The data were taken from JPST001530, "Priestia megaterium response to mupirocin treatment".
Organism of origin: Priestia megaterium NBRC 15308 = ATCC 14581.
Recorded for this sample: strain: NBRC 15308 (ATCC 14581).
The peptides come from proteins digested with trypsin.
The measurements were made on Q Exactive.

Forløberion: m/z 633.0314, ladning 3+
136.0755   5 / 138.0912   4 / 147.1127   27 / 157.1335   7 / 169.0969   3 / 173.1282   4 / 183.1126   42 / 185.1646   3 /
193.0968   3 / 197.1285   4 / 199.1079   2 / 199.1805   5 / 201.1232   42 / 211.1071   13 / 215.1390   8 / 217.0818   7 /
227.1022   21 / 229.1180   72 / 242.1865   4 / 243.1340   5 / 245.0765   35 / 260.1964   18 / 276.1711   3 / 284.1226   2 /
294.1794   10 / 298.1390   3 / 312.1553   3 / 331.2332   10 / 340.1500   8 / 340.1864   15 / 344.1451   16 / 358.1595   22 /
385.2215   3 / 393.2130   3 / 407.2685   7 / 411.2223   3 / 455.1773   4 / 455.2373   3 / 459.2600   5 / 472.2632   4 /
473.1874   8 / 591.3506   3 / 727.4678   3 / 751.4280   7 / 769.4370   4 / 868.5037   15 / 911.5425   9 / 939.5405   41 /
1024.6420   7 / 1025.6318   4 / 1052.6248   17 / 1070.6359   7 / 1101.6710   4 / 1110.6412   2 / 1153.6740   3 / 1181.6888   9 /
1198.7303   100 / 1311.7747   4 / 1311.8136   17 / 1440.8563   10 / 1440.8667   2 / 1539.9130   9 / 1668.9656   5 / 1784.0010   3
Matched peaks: y1+ 147.1127 | internal PA 169.0969 | internal PV 197.1285 | a2+ 201.1232 | b2-H2O+ 211.1071 | internal EL-CO 215.1390 | internal DE-CO 217.0818 | b2+ 229.1180 | y2-H2O+ 242.1865 | internal EL 243.1340 | internal DE 245.0765 | y2+ 260.1964 | y3+ 331.2332 | b3-H2O+ 340.1500 | internal ELP 340.1864 | internal DEV 344.1451 | b3+ 358.1595 | internal ELPA 411.2223 | internal PAFR 472.2632 | internal DEVE 473.1874 | y11-NH3++ 591.3506 | y7+ 727.4678 | y10+ 1101.6710 | y11+ 1198.7303 | y12+ 1311.8136 | y13+ 1440.8563 | y14+ 1539.9130 | y15+ 1668.9656 | y16+ 1784.0010
Likeliest peptide: IDEVELPAFRPVTVALK
ID confidence: firm
Modifications: none | Protein: D-alanine aminotransferase (dat, A0A0B6AVJ8) | Taxon: Priestia megaterium | Observed mass: 1896.072 Da